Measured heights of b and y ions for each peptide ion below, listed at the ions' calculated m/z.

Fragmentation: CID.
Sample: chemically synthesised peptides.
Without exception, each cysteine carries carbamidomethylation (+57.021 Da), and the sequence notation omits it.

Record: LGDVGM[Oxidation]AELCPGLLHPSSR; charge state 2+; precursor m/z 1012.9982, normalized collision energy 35
```text
• 286.140 / 4 (b3)
• 349.183 / 18 (y3)
• 385.208 / 8 (b4)
• 442.230 / 4 (b5)
• 446.236 / 612 (y4)
• 482.272 / 6 (y9 2+)
• 562.287 / 3 (y10 2+)
• 583.295 / 370 (y5)
• 589.265 / 25 (b6)
• 618.830 / 6 (y11 2+)
• 660.302 / 14 (b7)
• 683.351 / 4 (y12 2+)
• 696.379 / 219 (y6)
• 718.869 / 21 (y13 2+)
• 789.345 / 133 (b8)
• 790.384 / 18 (b15 2+)
• 792.387 / 35 (y14 2+)
• 809.463 / 49 (y7)
• 820.898 / 136 (y15 2+)
• 838.910 / 222 (b16 2+)
• 866.484 / 63 (y8)
• 870.432 / 428 (y16 2+)
• 882.426 / 18 (b17 2+)
• 902.429 / 105 (b9)
• 925.942 / 20 (b18 2+)
• 927.945 / 101 (y17 2+)
• 956.456 / 61 (y18 2+)
• 963.537 / 999 (y9)
• 1062.459 / 151 (b10)
• 1123.568 / 511 (y10)
• 1159.512 / 4 (b11)
• 1216.534 / 19 (b12)
• 1236.652 / 259 (y11)
• 1329.618 / 69 (b13)
• 1365.694 / 160 (y12)
• 1436.731 / 126 (y13)
• 1442.702 / 165 (b14)
• 1579.761 / 600 (b15)
• 1583.767 / 11 (y14)
• 1640.788 / 35 (y15)
• 1676.813 / 17 (b16)
• 1763.845 / 15 (b17)
• 1850.878 / 14 (b18)
```

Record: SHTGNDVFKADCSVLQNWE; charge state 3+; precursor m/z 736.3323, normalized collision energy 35
```text
• 225.098 / 14 (b2)
• 249.109 / 4 (b5 2+)
• 306.622 / 2 (b6 2+)
• 326.146 / 8 (b3)
• 334.140 / 96 (y2)
• 356.156 / 11 (b7 2+)
• 383.167 / 6 (b4)
• 429.691 / 19 (b8 2+)
• 448.183 / 125 (y3)
• 493.738 / 29 (b9 2+)
• 497.210 / 11 (b5)
• 529.257 / 45 (b10 2+)
• 576.241 / 153 (y4)
• 586.770 / 66 (b11 2+)
• 612.237 / 33 (b6)
• 666.786 / 154 (b12 2+)
• 675.311 / 62 (y11 2+)
• 689.325 / 214 (y5)
• 710.302 / 80 (b13 2+)
• 711.306 / 77 (b7)
• 748.846 / 10 (y12 2+)
• 759.836 / 514 (b14 2+)
• 788.394 / 24 (y6)
• 798.380 / 17 (y13 2+)
• 816.378 / 725 (b15 2+)
• 858.374 / 70 (b8)
• 875.426 / 44 (y7)
• 937.429 / 999 (b17 2+)
• 941.425 / 16 (y16 2+)
• 986.469 / 18 (b9)
• 991.949 / 16 (y17 2+)
• 1035.456 / 22 (y8)
• 1057.506 / 4 (b10)
• 1060.479 / 7 (y18 2+)
• 1150.483 / 8 (y9)
• 1172.533 / 9 (b11)
• 1221.521 / 19 (y10)
• 1332.564 / 1 (b12)
• 1349.615 / 2 (y11)
• 1496.684 / 1 (y12)
• 1518.664 / 1 (b14)
• 1631.748 / 1 (b15)
```

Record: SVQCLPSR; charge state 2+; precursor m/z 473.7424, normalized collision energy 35
```text
• 175.119 / 15 (y1)
• 187.108 / 99 (b2)
• 236.648 / 1 (y4 2+)
• 262.151 / 21 (y2)
• 315.166 / 90 (b3)
• 359.204 / 381 (y3)
• 380.692 / 999 (y6 2+)
• 430.226 / 21 (y7 2+)
• 588.281 / 159 (b5)
• 632.318 / 335 (y5)
• 685.334 / 11 (b6)
• 760.377 / 340 (y6)
• 772.366 / 7 (b7)
• 859.445 / 1 (y7)
```

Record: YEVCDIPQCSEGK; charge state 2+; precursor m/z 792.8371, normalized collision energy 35
```text
• 293.113 / 64 (b2)
• 333.177 / 5 (y3)
• 392.182 / 53 (b3)
• 403.179 / 1 (y7 2+)
• 420.209 / 32 (y4)
• 552.212 / 37 (b4)
• 580.240 / 57 (y5)
• 597.250 / 15 (y10 2+)
• 646.784 / 212 (y11 2+)
• 667.239 / 88 (b5)
• 708.298 / 34 (y6)
• 711.305 / 3 (y12 2+)
• 780.323 / 359 (b6)
• 805.351 / 999 (y7)
• 877.376 / 8 (b7)
• 918.435 / 121 (y8)
• 1005.435 / 22 (b8)
• 1033.462 / 133 (y9)
• 1165.465 / 31 (b9)
• 1193.493 / 169 (y10)
• 1252.497 / 10 (b10)
• 1292.561 / 77 (y11)
• 1381.540 / 28 (b11)
• 1421.604 / 1 (y12)
• 1438.561 / 10 (b12)
```

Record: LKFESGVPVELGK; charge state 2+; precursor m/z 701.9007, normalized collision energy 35
```text
• 204.134 / 17 (y2)
• 242.186 / 125 (b2)
• 317.218 / 58 (y3)
• 371.229 / 17 (y7 2+)
• 389.255 / 70 (b3)
• 429.740 / 5 (b8 2+)
• 443.256 / 2 (y9 2+)
• 446.261 / 45 (y4)
• 479.274 / 1 (b9 2+)
• 518.297 / 64 (b4)
• 543.795 / 2 (b10 2+)
• 545.329 / 16 (y5)
• 581.311 / 11 (y11 2+)
• 600.337 / 8 (b11 2+)
• 605.329 / 88 (b5)
• 642.382 / 694 (y6)
• 645.359 / 208 (y12 2+)
• 662.351 / 38 (b6)
• 741.451 / 68 (y7)
• 761.419 / 460 (b7)
• 798.472 / 246 (y8)
• 858.472 / 7 (b8)
• 885.504 / 376 (y9)
• 957.540 / 49 (b9)
• 1014.547 / 288 (y10)
• 1086.583 / 108 (b10)
• 1161.615 / 999 (y11)
• 1199.667 / 144 (b11)
• 1256.688 / 36 (b12)
```

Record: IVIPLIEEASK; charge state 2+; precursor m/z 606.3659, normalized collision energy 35
```text
• 213.160 / 203 (b2)
• 234.145 / 2 (y2)
• 282.137 / 9 (y5 2+)
• 305.182 / 3 (y3)
• 326.244 / 174 (b3)
• 395.221 / 2 (y7 2+)
• 423.297 / 4 (b4)
• 434.225 / 10 (y4)
• 443.748 / 134 (y8 2+)
• 500.290 / 379 (y9 2+)
• 536.381 / 14 (b5)
• 549.824 / 2 (y10 2+)
• 563.267 / 24 (y5)
• 649.465 / 13 (b6)
• 676.351 / 22 (y6)
• 778.507 / 8 (b7)
• 789.435 / 17 (y7)
• 886.488 / 999 (y8)
• 907.550 / 3 (b8)
• 978.587 / 5 (b9)
• 999.572 / 247 (y9)
• 1065.619 / 4 (b10)
• 1098.641 / 6 (y10)
```

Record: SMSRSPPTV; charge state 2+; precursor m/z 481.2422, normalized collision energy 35
```text
• 219.080 / 129 (b2)
• 219.134 / 129 (y2)
• 275.126 / 2 (b5 2+)
• 306.112 / 14 (b3)
• 316.187 / 117 (y3)
• 323.652 / 23 (b6 2+)
• 328.690 / 4 (y6 2+)
• 372.179 / 203 (b7 2+)
• 372.206 / 203 (y7 2+)
• 413.239 / 665 (y4)
• 422.703 / 999 (b8 2+)
• 437.726 / 42 (y8 2+)
• 462.213 / 174 (b4)
• 500.271 / 121 (y5)
• 549.245 / 319 (b5)
• 646.298 / 48 (b6)
• 656.373 / 34 (y6)
• 743.350 / 519 (b7)
• 743.405 / 519 (y7)
• 844.398 / 182 (b8)
• 874.445 / 4 (y8)
```

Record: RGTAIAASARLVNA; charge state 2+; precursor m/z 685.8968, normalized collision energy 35
```text
• 204.098 / 10 (y2)
• 214.130 / 11 (b2)
• 303.166 / 9 (y3)
• 315.178 / 18 (b3)
• 321.190 / 5 (b7 2+)
• 386.215 / 37 (b4)
• 400.225 / 27 (b9 2+)
• 401.233 / 9 (y8 2+)
• 416.250 / 10 (y4)
• 478.275 / 101 (b10 2+)
• 493.293 / 12 (y10 2+)
• 499.299 / 103 (b5)
• 534.817 / 57 (b11 2+)
• 570.336 / 164 (b6)
• 572.352 / 105 (y5)
• 579.336 / 98 (y12 2+)
• 584.352 / 193 (b12 2+)
• 641.373 / 999 (b7)
• 643.389 / 72 (y6)
• 728.405 / 67 (b8)
• 730.421 / 26 (y7)
• 799.442 / 77 (b9)
• 801.458 / 53 (y8)
• 872.495 / 72 (y9)
• 955.543 / 12 (b10)
• 985.579 / 43 (y10)
• 1056.616 / 28 (y11)
• 1068.627 / 12 (b11)
• 1157.664 / 26 (y12)
• 1167.696 / 10 (b12)
• 1214.685 / 95 (y13)
```

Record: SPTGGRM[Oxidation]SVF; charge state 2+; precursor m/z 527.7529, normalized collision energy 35
```text
• 166.086 / 150 (y1)
• 185.092 / 58 (b2)
• 265.155 / 37 (y2)
• 286.140 / 44 (b3)
• 328.165 / 8 (y5 2+)
• 343.161 / 49 (b4)
• 352.163 / 40 (b7 2+)
• 352.187 / 40 (y3)
• 385.187 / 39 (y7 2+)
• 395.679 / 83 (b8 2+)
• 400.183 / 40 (b5)
• 435.711 / 338 (y8 2+)
• 445.213 / 999 (b9 2+)
• 484.237 / 262 (y9 2+)
• 499.222 / 214 (y4)
• 556.284 / 69 (b6)
• 655.323 / 34 (y5)
• 703.319 / 46 (b7)
• 712.345 / 128 (y6)
• 769.366 / 351 (y7)
• 790.351 / 48 (b8)
• 870.414 / 250 (y8)
• 889.420 / 177 (b9)
• 967.467 / 5 (y9)
```

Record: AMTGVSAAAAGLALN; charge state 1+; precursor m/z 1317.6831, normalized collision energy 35
```text
• 460.222 / 10 (b5)
• 558.325 / 23 (y6)
• 629.362 / 100 (y7)
• 689.329 / 21 (b8)
• 700.399 / 77 (y8)
• 760.366 / 97 (b9)
• 771.436 / 11 (y9)
• 831.403 / 147 (b10)
• 858.468 / 54 (y10)
• 888.424 / 122 (b11)
• 957.536 / 18 (y11)
• 1001.508 / 625 (b12)
• 1014.558 / 26 (y12)
• 1072.546 / 905 (b13)
• 1115.605 / 62 (y13)
• 1185.630 / 999 (b14)
```

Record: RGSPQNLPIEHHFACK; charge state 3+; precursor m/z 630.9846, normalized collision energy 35
```text
• 199.611 / 84 (b4 2+)
• 214.130 / 35 (b2)
• 263.640 / 89 (b5 2+)
• 301.162 / 146 (b3)
• 307.143 / 124 (y2)
• 320.662 / 207 (b6 2+)
• 331.658 / 60 (y5 2+)
• 377.204 / 222 (b7 2+)
• 378.181 / 130 (y3)
• 398.215 / 30 (b4)
• 400.187 / 173 (y6 2+)
• 425.730 / 165 (b8 2+)
• 482.272 / 70 (b9 2+)
• 521.250 / 41 (y8 2+)
• 525.249 / 279 (y4)
• 526.273 / 364 (b5)
• 569.777 / 999 (y9 2+)
• 615.323 / 280 (b11 2+)
• 626.319 / 5 (y10 2+)
• 640.316 / 725 (b6)
• 662.308 / 309 (y5)
• 683.852 / 190 (b12 2+)
• 747.370 / 24 (y12 2+)
• 753.400 / 798 (b7)
• 757.387 / 181 (b13 2+)
• 792.905 / 273 (b14 2+)
• 795.896 / 90 (y13 2+)
• 799.367 / 290 (y6)
• 839.412 / 327 (y14 2+)
• 850.453 / 37 (b8)
• 867.923 / 43 (y15 2+)
• 872.920 / 499 (b15 2+)
• 928.409 / 161 (y7)
• 963.537 / 186 (b9)
• 1041.493 / 108 (y8)
• 1092.580 / 197 (b10)
• 1138.546 / 686 (y9)
• 1229.639 / 65 (b11)
• 1251.630 / 12 (y10)
• 1365.673 / 11 (y11)
• 1366.698 / 13 (b12)
• 1513.766 / 1 (b13)
```

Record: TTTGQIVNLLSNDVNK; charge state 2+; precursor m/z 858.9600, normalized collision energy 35
```text
• 261.156 / 52 (y2)
• 304.150 / 2 (b3)
• 360.224 / 54 (y3)
• 361.172 / 4 (b4)
• 475.251 / 160 (y4)
• 489.230 / 44 (b5)
• 558.306 / 4 (y10 2+)
• 589.294 / 209 (y5)
• 602.314 / 122 (b6)
• 614.848 / 1 (y11 2+)
• 676.326 / 999 (y6)
• 701.383 / 147 (b7)
• 707.388 / 23 (y13 2+)
• 757.912 / 214 (y14 2+)
• 789.410 / 504 (y7)
• 808.436 / 23 (y15 2+)
• 815.426 / 74 (b8)
• 902.494 / 204 (y8)
• 928.510 / 214 (b9)
• 1016.537 / 799 (y9)
• 1041.594 / 392 (b10)
• 1115.605 / 763 (y10)
• 1128.626 / 96 (b11)
• 1228.690 / 305 (y11)
• 1242.669 / 98 (b12)
• 1356.748 / 48 (y12)
• 1357.696 / 89 (b13)
• 1413.770 / 91 (y13)
• 1456.764 / 181 (b14)
• 1514.817 / 46 (y14)
• 1570.807 / 139 (b15)
• 1615.865 / 1 (y15)
```

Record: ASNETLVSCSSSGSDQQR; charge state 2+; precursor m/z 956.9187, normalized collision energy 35
```text
• 273.119 / 2 (b3)
• 303.178 / 14 (y2)
• 402.162 / 23 (b4)
• 431.236 / 79 (y3)
• 476.210 / 6 (y9 2+)
• 503.210 / 29 (b5)
• 546.263 / 85 (y4)
• 556.225 / 5 (y10 2+)
• 616.294 / 107 (b6)
• 633.295 / 79 (y5)
• 690.317 / 199 (y6)
• 705.818 / 5 (y13 2+)
• 715.362 / 206 (b7)
• 756.341 / 6 (y14 2+)
• 777.349 / 220 (y7)
• 802.394 / 70 (b8)
• 864.381 / 135 (y8)
• 877.884 / 25 (y16 2+)
• 921.400 / 54 (y17 2+)
• 951.413 / 83 (y9)
• 962.425 / 7 (b9)
• 1049.457 / 42 (b10)
• 1111.443 / 234 (y10)
• 1136.489 / 44 (b11)
• 1198.475 / 999 (y11)
• 1223.521 / 37 (b12)
• 1280.542 / 37 (b13)
• 1297.544 / 252 (y12)
• 1367.574 / 28 (b14)
• 1410.628 / 114 (y13)
• 1482.601 / 39 (b15)
• 1511.675 / 44 (y14)
• 1610.660 / 25 (b16)
• 1640.718 / 4 (y15)
• 1738.719 / 31 (b17)
```